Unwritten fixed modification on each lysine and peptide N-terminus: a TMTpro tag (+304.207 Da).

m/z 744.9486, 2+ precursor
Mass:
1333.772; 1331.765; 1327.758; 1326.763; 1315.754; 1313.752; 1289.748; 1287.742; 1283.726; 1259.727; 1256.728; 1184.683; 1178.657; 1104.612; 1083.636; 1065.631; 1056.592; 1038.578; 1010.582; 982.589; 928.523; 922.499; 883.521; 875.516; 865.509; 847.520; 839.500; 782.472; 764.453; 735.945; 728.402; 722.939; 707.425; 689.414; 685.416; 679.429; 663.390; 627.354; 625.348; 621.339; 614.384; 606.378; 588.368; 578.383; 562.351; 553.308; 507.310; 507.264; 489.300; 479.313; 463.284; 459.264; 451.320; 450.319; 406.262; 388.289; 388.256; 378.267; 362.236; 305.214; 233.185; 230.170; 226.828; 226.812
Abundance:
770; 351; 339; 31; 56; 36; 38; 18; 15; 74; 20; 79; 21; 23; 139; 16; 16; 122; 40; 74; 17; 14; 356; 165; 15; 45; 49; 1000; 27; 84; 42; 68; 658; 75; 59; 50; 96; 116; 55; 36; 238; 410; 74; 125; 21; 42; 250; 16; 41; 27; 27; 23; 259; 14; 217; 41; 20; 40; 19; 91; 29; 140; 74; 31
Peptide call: TTVTPAYK
Confidence: very high
Error: -1.2 ppm | Matched intensity: 62% | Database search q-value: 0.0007
Annotated peaks: 451.320 [y1] | 614.384 [y2] | 685.416 [y3] | 782.472 [y4] | 883.521 [y5] | 982.589 [y6] | 1083.636 [y7] | 406.262 [b1] | 507.310 [b2] | 606.378 [b3] | 707.425 [b4] | 875.516 [b6] | 1038.578 [b7] | 865.509 [y5-H2O] | 1065.631 [y7-H2O] | 489.300 [b2-H2O] | 588.368 [b3-H2O] | 689.414 [b4-H2O] | 378.267 [a1] | 479.313 [a2] | 578.383 [a3] | 679.429 [a4] | 847.520 [a6] | 1010.582 [a7] | 735.945 [p-H2O^2] | 305.214 [whole tag]

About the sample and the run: The proteins had been digested by trypsin. Which instrument? Orbitrap Fusion Lumos.